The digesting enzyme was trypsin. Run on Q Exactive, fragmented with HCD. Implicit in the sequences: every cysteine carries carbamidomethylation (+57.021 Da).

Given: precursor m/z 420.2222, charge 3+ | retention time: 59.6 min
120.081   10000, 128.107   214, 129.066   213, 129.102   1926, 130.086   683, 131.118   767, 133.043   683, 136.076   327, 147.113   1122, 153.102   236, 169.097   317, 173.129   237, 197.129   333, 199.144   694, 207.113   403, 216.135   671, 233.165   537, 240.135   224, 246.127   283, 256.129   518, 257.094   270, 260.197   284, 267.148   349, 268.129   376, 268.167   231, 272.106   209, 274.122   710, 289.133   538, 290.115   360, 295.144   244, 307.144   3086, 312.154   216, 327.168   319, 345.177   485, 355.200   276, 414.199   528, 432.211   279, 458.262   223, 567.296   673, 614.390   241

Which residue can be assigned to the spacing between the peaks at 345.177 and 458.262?
The observed gap, 113.085, agrees with the residue mass of leucine or isoleucine (L/I), 113.084.

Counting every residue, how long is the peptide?
Peptide length = 10 residues.

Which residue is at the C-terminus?
K, that is, lysine.

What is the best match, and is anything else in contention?
SKEISFFLCK
Confidence in the match: 0.99

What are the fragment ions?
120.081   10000 imm(F), 128.107   214 n/a, 129.066   213 n/a, 129.102   1926 y1-H2O, 130.086   683 y1-NH3, 131.118   767 n/a, 133.043   683 imm(C(cam)), 136.076   327 n/a, 147.113   1122 y1, 153.102   236 n/a, 169.097   317 n/a, 173.129   237 n/a, 197.129   333 n/a, 199.144   694 n/a, 207.113   403 n/a, 216.135   671 b2, 233.165   537 n/a, 240.135   224 n/a, 246.127   283 internal LC-CO, 256.129   518 n/a, 257.094   270 n/a, 260.197   284 n/a, 267.148   349 internal FF-CO, 268.129   376 n/a, 268.167   231 n/a, 272.106   209 n/a, 274.122   710 internal LC, 289.133   538 y2-H2O, 290.115   360 y2-NH3, 295.144   244 internal FF, 307.144   3086 y2, 312.154   216 n/a, 327.168   319 b3-H2O, 345.177   485 b3, 355.200   276 n/a, 414.199   528 n/a, 432.211   279 n/a, 458.262   223 b4, 567.296   673 y4, 614.390   241 n/a

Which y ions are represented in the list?
y1, y2 and y4.

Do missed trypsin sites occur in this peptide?
Cleavage did not occur after K2; the total is 1.

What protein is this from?
Desulfoferrodoxin/neelaredoxin (TDE_1754, Q73LV8), residues 2 to 11.